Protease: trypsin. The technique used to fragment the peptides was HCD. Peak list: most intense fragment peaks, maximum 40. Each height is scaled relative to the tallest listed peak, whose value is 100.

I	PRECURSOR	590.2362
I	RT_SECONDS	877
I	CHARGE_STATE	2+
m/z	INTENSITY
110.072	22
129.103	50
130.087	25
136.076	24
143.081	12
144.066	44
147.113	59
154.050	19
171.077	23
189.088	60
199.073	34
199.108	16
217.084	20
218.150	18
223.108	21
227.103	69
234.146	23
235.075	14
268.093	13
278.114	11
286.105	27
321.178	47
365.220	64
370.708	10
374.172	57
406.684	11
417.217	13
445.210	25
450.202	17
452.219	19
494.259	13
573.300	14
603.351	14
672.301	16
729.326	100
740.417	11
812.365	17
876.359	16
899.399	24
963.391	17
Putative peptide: DTSM(+15.99)GGYMSSK (firm, 99%)
Modifications: oxidation on M4 | Chemical formula: C46H74N12O20S2 | Calculated monoisotopic mass: 1178.4584 Da | Mass error: -0.4 ppm | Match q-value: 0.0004 | Neutral mass: 1178.458 Da | Order not shown by the fragments: D1-T2, G6-Y7
Peak labels: 147.113 = y1, 234.146 = y2, 321.178 = y3, 452.219 = y4, 672.301 = y6, 729.326 = y7, 876.359 = y8, 963.391 = y9, 217.084 = b2, 129.103 = y1-H2O, 130.087 = y1-NH3, 812.365 = y8-CH4SO, 899.399 = y9-CH4SO, 199.073 = b2-H2O, 286.105 = b3-H2O, 189.088 = a2, 235.075 = int. SM(+15.99), 278.114 = int. GGY, 136.076 = Y immonium